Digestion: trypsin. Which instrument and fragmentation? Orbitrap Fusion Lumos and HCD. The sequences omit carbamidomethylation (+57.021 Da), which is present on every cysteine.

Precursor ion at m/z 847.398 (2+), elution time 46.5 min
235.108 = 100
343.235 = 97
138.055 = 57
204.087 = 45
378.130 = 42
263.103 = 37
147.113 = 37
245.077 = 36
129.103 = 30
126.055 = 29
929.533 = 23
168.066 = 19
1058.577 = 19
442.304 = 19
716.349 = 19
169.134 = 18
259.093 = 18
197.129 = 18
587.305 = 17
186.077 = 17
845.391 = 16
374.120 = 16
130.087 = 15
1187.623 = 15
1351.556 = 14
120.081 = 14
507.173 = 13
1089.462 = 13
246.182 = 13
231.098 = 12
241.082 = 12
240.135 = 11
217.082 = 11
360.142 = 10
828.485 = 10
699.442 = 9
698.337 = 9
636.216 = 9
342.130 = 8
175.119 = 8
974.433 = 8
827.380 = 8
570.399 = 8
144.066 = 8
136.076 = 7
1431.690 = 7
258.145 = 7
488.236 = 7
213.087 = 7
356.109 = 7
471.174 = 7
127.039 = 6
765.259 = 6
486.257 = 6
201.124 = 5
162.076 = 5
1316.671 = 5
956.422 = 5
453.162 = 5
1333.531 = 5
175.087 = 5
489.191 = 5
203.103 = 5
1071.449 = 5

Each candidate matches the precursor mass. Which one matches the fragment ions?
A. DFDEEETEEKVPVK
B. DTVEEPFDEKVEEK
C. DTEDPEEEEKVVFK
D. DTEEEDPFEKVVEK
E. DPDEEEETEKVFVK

A: DFDEEETEEKVPVK. b and y ions matched: 19 for A, 2 for B, 2 for C, 2 for D and 3 for E.

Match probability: 0.99
Assigned peaks: Imm-F 120.081, y1-H2O 129.103, y1-NH3 130.087, y1 147.113, int VP-CO 169.134, int VP 197.129, int ET-CO 203.103, int ET-H2O 213.087, int DE-CO 217.082, int ET 231.098, a2 235.108, int EK-H2O 240.135, int EE-H2O 241.082, int DE 245.077, y2 246.182, int EK 258.145, int EE 259.093, b2 263.103, int EET-H2O 342.130, y3 343.235, int DEE-H2O 356.109, int EET 360.142, int DEE 374.120, b3 378.130, y4 442.304, int EEKV 486.257, int TEEK 488.236, b4 507.173, y5 570.399, b5 636.216, y6 699.442, y12++ 716.349, b6 765.259, y7 828.485, y8 929.533, y9 1058.577, y10 1187.623, y11 1316.671, b11 1351.556, y12 1431.690